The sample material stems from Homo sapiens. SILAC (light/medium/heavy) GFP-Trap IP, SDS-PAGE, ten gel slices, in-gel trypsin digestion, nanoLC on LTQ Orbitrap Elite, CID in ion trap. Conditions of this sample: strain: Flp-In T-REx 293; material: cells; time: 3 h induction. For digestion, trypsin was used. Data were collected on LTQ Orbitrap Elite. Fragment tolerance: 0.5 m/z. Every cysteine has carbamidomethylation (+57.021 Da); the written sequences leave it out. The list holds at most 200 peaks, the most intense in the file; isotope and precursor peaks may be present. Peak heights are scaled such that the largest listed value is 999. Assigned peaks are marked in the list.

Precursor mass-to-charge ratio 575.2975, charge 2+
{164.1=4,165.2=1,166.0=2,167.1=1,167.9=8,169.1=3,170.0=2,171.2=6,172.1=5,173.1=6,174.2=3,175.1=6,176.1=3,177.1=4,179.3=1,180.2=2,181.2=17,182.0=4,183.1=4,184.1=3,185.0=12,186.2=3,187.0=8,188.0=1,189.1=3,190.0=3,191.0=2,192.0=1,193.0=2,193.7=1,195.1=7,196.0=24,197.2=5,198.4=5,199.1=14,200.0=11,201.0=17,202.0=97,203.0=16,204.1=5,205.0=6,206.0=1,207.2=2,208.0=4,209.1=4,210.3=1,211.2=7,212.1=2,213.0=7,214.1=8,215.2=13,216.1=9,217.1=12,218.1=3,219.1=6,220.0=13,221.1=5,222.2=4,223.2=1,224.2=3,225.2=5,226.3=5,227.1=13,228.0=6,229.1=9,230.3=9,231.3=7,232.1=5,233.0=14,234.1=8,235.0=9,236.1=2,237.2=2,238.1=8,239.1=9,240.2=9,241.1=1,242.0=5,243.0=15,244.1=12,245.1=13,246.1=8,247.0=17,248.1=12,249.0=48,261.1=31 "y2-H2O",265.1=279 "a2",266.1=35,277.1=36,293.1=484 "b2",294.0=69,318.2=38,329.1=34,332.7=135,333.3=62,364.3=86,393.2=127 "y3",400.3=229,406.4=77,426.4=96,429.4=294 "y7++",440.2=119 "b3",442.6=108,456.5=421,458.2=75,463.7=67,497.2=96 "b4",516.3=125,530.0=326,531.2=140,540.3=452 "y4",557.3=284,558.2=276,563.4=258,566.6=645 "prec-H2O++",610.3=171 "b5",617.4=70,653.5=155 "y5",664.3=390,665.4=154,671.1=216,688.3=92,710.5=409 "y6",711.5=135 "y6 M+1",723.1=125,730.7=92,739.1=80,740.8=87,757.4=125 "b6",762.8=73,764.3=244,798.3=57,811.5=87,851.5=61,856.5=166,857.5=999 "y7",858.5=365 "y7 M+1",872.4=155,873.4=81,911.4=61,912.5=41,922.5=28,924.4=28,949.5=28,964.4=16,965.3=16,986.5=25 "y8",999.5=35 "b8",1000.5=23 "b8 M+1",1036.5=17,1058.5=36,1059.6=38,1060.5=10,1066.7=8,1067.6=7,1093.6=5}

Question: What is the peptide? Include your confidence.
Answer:
1. YEFGIFNQK(+4.03), confident

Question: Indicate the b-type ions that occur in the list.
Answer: b2, b3, b4, b5, b6 and b8.

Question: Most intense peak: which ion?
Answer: That's y7 at m/z 857.5, in other words the last 7 residues (FGIFNQK), charge 1+.

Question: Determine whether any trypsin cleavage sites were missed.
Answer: No missed sites.

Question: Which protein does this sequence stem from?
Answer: Glycogen phosphorylase, brain form (PYGB, P11216), residues 162 to 170 (not unique: other genes encoding it, 2).